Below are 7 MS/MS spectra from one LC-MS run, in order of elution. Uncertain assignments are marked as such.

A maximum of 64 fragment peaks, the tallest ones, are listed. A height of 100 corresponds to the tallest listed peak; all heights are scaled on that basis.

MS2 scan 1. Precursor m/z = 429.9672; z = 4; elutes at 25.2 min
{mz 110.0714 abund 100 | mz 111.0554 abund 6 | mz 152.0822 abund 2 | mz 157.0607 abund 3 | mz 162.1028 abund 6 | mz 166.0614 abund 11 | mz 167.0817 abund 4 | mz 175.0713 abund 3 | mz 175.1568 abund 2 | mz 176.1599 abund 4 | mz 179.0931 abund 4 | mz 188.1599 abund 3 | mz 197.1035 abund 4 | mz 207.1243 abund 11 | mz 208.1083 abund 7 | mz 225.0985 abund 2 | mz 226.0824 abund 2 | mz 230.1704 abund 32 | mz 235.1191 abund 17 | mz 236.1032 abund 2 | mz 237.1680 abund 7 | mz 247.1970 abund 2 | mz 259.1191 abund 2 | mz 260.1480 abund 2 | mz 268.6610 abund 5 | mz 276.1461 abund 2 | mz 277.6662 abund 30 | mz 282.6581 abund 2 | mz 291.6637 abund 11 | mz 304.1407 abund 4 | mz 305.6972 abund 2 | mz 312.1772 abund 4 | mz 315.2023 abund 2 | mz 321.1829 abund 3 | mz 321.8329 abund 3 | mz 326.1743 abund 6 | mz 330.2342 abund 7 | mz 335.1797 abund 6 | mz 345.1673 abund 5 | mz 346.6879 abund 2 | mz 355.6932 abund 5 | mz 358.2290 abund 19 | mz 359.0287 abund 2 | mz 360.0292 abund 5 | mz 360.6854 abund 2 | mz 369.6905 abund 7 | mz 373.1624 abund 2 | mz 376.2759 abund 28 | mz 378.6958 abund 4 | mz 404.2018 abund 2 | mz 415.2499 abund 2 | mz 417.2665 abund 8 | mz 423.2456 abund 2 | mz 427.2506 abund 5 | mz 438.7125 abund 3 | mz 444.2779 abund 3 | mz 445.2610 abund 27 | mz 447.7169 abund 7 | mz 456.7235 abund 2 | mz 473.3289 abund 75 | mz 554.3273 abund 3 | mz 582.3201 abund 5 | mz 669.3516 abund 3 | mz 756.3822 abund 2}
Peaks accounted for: 376.2759 [y1]; 473.3289 [y2]; 237.1680 [y2 2+]; 305.6972 [y3 2+]; 358.2290 [b1]; 445.2610 [b2]; 582.3201 [b3]; 291.6637 [b3 2+]; 669.3516 [b4]; 335.1797 [b4 2+]; 756.3822 [b5]; 378.6958 [b5 2+]; 427.2506 [b2-H2O]; 282.6581 [b3-H2O 2+]; 326.1743 [b4-H2O 2+]; 369.6905 [b5-H2O 2+]; 456.7235 [b7-H3PO4 2+]; 330.2342 [a1]; 417.2665 [a2]; 554.3273 [a3]; 157.0607 [int SS-H2O]; 175.0713 [int SS]; 197.1035 [int SH-CO]; 207.1243 [int PH-CO]; 225.0985 [int SH]; 235.1191 [int PH]; 110.0714 [imm(H)]; 230.1704 [whole tag]
Call: [TMT6plex]-QSHSSSS[Phospho]PHPK[TMT6plex] (70%); alternatively [TMT6plex]-QSHSSS[Phospho]SPHPK[TMT6plex] (25%)
The doubt is over which residue is modified.
Source protein: Serine/arginine repetitive matrix protein 2 (SRRM2, Q9UQ35)

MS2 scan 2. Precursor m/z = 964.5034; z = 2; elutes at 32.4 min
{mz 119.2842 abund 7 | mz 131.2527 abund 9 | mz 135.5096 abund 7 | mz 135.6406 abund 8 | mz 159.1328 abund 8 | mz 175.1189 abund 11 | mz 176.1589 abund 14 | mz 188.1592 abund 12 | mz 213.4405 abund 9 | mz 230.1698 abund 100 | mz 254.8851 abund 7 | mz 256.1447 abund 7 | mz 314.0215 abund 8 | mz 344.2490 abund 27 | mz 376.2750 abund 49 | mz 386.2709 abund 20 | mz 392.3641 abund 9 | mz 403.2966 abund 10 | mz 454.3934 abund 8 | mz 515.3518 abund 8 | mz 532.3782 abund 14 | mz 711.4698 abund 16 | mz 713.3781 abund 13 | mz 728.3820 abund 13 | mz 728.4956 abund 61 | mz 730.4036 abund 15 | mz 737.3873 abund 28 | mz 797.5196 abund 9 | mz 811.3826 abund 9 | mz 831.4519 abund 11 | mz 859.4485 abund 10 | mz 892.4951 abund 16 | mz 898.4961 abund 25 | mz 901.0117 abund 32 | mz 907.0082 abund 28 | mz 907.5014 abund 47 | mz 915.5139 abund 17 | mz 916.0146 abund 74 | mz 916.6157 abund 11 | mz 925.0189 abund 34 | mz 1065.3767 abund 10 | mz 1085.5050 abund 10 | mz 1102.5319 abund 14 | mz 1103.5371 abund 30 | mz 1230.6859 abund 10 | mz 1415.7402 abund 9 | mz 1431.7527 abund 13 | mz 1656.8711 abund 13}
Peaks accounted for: 376.2750 [y1]; 532.3782 [y2]; 728.4956 [y4]; 386.2709 [b1]; 730.4036 [b4]; 859.4485 [b5]; 515.3518 [y2-NH3]; 711.4698 [y4-NH3]; 797.5196 [y5-H3PO4]; 713.3781 [b4-NH3]; 1102.5319 [b8-H3PO4]; 831.4519 [a5]; 915.5139 [p-H3PO4 2+]; 230.1698 [whole tag]
Call: [TMT6plex]-RNTEESSS[Phospho]PVRK[TMT6plex] (95%)
Modifications: a TMT 6/10/11-plex tag on the N-terminus, phosphorylation on S8 and a TMT 6/10/11-plex tag on K12; Precursor error: -0.4 ppm; Intensity explained: 38%; Source protein: Zinc finger CCCH domain-containing protein 13 (ZC3H13, Q5T200)

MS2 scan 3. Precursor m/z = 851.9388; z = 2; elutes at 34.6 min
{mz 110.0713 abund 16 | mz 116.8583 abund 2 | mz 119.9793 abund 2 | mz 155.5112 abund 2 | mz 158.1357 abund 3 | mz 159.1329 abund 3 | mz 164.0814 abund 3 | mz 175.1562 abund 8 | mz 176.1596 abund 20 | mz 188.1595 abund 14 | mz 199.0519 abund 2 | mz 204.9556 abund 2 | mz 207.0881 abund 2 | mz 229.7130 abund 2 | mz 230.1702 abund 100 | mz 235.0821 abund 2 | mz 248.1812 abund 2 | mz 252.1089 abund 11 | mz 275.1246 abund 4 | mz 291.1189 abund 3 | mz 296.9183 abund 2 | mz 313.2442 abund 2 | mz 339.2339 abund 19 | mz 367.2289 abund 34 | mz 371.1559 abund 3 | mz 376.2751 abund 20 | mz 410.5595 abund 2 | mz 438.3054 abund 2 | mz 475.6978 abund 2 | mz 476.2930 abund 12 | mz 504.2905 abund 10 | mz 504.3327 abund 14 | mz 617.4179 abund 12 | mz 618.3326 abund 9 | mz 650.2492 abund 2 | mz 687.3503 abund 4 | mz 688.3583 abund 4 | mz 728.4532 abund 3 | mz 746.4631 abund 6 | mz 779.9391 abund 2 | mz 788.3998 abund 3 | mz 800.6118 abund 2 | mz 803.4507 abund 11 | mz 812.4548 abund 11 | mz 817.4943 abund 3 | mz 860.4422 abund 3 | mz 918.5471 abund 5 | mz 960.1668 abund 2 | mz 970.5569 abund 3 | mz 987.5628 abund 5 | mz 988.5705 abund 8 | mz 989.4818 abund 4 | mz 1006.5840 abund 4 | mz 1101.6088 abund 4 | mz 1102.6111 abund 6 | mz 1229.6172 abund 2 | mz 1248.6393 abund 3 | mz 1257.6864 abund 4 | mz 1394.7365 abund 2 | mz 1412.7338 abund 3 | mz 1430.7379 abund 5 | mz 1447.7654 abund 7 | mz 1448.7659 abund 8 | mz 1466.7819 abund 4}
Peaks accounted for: 376.2751 [y1]; 504.3327 [y2]; 617.4179 [y3]; 746.4631 [y4]; 817.4943 [y5]; 918.5471 [y6]; 367.2289 [b1]; 504.2905 [b2]; 618.3326 [b3]; 728.4532 [y4-H2O]; 987.5628 [y7-H3PO4]; 1101.6088 [y8-H3PO4]; 687.3503 [b4-H3PO4]; 788.3998 [b5-H3PO4]; 1229.6172 [b9-H3PO4]; 339.2339 [a1]; 476.2930 [a2]; 110.0713 [imm(H)]; 230.1702 [whole tag]
Call: [TMT6plex]-HHNS[Phospho]TAELQK[TMT6plex] (98%)
Modifications: a TMT 6/10/11-plex tag on the N-terminus, phosphorylation on S4 and a TMT 6/10/11-plex tag on K10; Precursor error: +1.5 ppm; Intensity explained: 59%; Source protein: Multidrug resistance-associated protein 1 (ABCC1, P33527)

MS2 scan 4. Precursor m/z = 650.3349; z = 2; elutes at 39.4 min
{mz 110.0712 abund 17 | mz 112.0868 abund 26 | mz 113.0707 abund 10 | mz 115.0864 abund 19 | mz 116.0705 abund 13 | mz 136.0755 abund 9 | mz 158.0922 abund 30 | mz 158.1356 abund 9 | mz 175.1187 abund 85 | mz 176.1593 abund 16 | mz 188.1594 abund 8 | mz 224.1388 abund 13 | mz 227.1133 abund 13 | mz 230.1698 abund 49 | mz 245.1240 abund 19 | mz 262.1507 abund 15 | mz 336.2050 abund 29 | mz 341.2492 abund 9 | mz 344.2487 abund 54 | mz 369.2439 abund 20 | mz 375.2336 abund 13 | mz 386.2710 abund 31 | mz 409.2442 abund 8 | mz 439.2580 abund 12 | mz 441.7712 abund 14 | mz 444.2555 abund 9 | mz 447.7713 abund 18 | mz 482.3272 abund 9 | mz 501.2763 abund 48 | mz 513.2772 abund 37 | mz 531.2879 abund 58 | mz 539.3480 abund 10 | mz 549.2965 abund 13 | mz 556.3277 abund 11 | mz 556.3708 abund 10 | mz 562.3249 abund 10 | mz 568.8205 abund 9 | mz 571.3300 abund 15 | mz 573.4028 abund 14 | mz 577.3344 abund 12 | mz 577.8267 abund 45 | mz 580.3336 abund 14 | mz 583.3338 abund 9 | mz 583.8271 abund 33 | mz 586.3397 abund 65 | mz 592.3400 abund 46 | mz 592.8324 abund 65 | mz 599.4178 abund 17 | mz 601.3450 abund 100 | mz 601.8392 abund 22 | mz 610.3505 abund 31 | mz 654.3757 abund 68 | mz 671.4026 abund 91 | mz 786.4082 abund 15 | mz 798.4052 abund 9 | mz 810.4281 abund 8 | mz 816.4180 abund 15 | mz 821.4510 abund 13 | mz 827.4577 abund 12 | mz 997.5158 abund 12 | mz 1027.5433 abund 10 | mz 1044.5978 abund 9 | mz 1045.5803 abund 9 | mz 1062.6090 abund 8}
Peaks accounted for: 175.1187 [y1]; 262.1507 [y2]; 375.2336 [y3]; 386.2710 [b1]; 556.3708 [b3]; 671.4026 [b4]; 336.2050 [b4 2+]; 158.0922 [y1-NH3]; 245.1240 [y2-NH3]; 444.2555 [y4-H3PO4]; 531.2879 [y5-H3PO4]; 816.4180 [y8-H3PO4]; 482.3272 [b2-NH3]; 539.3480 [b3-NH3]; 654.3757 [b4-NH3]; 827.4577 [b6-H3PO4]; 601.3450 [p-H3PO4 2+]; 112.0868 [imm(R-NH3)]; 230.1698 [whole tag]
Call: [TMT6plex]-RLGDSS[Phospho]LSR (95%)
Modifications: a TMT 6/10/11-plex tag on the N-terminus and phosphorylation on S6; Precursor error: +0.4 ppm; Intensity explained: 44%; Source protein: Eukaryotic translation initiation factor 3 subunit A (EIF3A, Q14152)

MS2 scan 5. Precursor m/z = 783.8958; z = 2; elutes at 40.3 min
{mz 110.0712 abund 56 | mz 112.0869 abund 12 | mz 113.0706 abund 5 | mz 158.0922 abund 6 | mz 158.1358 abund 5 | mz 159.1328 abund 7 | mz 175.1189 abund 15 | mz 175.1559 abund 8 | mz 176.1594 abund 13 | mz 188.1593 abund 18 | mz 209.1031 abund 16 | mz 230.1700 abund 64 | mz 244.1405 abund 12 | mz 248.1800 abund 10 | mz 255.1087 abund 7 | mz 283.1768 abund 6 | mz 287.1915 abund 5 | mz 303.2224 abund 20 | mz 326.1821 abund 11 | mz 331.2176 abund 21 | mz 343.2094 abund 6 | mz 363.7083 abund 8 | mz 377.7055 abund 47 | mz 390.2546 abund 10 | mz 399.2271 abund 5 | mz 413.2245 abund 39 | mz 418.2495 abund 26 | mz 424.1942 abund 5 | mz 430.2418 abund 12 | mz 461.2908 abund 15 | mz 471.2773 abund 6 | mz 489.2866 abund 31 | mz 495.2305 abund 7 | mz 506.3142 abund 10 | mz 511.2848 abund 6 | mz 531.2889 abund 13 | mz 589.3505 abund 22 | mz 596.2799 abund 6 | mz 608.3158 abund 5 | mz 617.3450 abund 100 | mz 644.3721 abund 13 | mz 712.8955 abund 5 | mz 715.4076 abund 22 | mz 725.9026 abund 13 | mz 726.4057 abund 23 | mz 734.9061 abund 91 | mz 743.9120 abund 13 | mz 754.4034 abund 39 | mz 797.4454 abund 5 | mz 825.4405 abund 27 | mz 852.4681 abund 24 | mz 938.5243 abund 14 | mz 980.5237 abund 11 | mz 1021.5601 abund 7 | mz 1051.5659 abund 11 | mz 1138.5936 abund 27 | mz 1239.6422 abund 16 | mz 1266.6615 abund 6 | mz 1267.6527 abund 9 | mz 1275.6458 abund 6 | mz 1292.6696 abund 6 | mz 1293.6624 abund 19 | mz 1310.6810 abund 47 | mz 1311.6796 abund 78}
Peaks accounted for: 175.1189 [y1]; 331.2176 [b1]; 418.2495 [b2]; 489.2866 [b3]; 617.3450 [b4]; 754.4034 [b5]; 825.4405 [b6]; 413.2245 [b6 2+]; 938.5243 [b7]; 158.0922 [y1-NH3]; 244.1405 [y2-H3PO4]; 343.2094 [y3-H3PO4]; 430.2418 [y4-H3PO4]; 531.2889 [y5-H3PO4]; 644.3721 [y6-H3PO4]; 715.4076 [y7-H3PO4]; 852.4681 [y8-H3PO4]; 980.5237 [y9-H3PO4]; 1051.5659 [y10-H3PO4]; 1138.5936 [y11-H3PO4]; 471.2773 [b3-H2O]; 1021.5601 [b8-H2O]; 511.2848 [b8-H2O 2+]; 303.2224 [a1]; 390.2546 [a2]; 461.2908 [a3]; 589.3505 [a4]; 726.4057 [a5]; 797.4454 [a6]; 734.9061 [p-H3PO4 2+]; 209.1031 [int HA]; 424.1942 [int SAQH]; 110.0712 [imm(H)]; 112.0869 [imm(R-NH3)]; 230.1700 [whole tag]
Call: [TMT6plex]-TSAQHALTSVS[Phospho]R (95%)
Modifications: a TMT 6/10/11-plex tag on the N-terminus and phosphorylation on S11; Precursor error: +0.3 ppm; Intensity explained: 67%; Source protein: C-X-C chemokine receptor type 4 (CXCR4, P61073)

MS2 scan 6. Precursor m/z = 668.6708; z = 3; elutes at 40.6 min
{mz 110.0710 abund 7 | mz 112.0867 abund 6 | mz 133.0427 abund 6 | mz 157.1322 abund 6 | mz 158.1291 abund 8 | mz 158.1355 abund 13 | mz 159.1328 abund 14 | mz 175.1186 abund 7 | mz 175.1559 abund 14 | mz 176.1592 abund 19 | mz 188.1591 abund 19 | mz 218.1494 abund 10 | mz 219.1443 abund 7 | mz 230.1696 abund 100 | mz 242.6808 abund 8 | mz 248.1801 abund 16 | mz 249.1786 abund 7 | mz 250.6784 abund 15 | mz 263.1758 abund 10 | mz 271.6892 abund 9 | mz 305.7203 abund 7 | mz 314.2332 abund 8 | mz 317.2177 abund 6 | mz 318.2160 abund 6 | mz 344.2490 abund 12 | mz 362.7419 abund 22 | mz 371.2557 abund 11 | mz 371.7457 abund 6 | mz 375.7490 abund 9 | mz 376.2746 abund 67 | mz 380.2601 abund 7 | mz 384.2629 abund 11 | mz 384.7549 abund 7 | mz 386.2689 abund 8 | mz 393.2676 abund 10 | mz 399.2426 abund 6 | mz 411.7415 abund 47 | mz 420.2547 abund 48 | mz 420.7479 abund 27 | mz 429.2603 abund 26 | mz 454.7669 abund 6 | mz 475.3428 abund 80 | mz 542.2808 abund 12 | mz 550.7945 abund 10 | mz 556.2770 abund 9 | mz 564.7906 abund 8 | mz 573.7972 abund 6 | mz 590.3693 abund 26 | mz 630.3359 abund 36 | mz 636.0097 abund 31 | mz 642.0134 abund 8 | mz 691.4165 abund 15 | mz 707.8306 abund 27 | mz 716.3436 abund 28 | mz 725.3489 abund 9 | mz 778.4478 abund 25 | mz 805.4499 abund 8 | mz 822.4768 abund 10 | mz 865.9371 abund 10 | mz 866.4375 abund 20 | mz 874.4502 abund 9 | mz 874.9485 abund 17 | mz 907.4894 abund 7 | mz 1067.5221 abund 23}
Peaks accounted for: 376.2746 [y1]; 475.3428 [y2]; 590.3693 [y3]; 691.4165 [y4]; 778.4478 [y5]; 907.4894 [y6]; 1067.5221 [y7]; 386.2689 [b1]; 271.6892 [b2 2+]; 263.1758 [b2-NH3 2+]; 362.7419 [b4-H3PO4 2+]; 420.2547 [b5-H3PO4 2+]; 564.7906 [b7-H3PO4 2+]; 716.3436 [b10-H3PO4 2+]; 636.0097 [p-H3PO4 3+]; 112.0867 [imm(R-NH3)]; 133.0427 [imm(C(cam))]; 230.1696 [whole tag]
Call: [TMT6plex]-RRLS[Phospho]DC[Carbamidomethyl]ESTDVK[TMT6plex] (98%)
Modifications: a TMT 6/10/11-plex tag on the N-terminus, phosphorylation on S4, carbamidomethylation on C6 and a TMT 6/10/11-plex tag on K12; Precursor error: -0.4 ppm; Intensity explained: 48%; Source protein: Probable helicase senataxin (SETX, Q7Z333)

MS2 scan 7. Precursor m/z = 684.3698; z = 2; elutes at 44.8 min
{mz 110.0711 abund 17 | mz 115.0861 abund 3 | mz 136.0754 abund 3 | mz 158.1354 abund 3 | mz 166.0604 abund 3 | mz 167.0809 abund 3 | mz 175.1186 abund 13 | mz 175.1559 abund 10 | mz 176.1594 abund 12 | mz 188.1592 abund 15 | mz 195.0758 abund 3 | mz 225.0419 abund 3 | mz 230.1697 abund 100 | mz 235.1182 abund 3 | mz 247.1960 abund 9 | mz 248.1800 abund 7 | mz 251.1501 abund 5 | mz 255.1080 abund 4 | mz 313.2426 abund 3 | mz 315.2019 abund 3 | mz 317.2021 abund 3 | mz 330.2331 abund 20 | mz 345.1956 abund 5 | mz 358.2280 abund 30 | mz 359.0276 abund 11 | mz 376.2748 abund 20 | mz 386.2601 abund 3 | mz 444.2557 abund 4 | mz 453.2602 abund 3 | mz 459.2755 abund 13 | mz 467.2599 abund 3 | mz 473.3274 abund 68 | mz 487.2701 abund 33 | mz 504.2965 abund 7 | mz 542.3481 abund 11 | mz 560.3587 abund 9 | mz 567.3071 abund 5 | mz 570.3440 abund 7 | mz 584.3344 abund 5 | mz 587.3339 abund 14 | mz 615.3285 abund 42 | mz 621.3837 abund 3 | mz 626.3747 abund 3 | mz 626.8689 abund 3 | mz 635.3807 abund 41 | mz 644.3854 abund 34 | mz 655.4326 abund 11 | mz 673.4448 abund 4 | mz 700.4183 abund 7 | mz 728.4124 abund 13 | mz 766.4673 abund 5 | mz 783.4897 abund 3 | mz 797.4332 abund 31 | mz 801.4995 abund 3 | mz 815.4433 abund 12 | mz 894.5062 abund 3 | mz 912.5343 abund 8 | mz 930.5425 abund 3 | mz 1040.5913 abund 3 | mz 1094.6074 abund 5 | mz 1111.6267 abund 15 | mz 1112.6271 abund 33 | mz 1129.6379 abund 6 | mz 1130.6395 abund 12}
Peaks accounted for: 376.2748 [y1]; 473.3274 [y2]; 358.2280 [b1]; 487.2701 [b2]; 615.3285 [b3]; 728.4124 [b4]; 542.3481 [y3-H3PO4]; 655.4326 [y4-H3PO4]; 783.4897 [y5-H3PO4]; 912.5343 [y6-H3PO4]; 797.4332 [b5-H3PO4]; 330.2331 [a1]; 459.2755 [a2]; 587.3339 [a3]; 700.4183 [a4]; 635.3807 [p-H3PO4 2+]; 230.1697 [whole tag]
Call: [TMT6plex]-QEQLS[Phospho]PK[TMT6plex] (99%)
Modifications: a TMT 6/10/11-plex tag on the N-terminus, phosphorylation on S5 and a TMT 6/10/11-plex tag on K7; Precursor error: -0.9 ppm; Intensity explained: 58%; Source protein: Nuclear receptor coactivator 3 (NCOA3, Q9Y6Q9)

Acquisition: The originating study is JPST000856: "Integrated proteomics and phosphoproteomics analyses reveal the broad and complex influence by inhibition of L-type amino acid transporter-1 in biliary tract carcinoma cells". The sample is from Homo sapiens. Experimental condition: strain: KKU-100; material: biliary tract cancer cells; extract: IMAC phosphopeptide enrichment. Enzymatic digestion was performed using trypsin. Analysis was carried out on Q Exactive.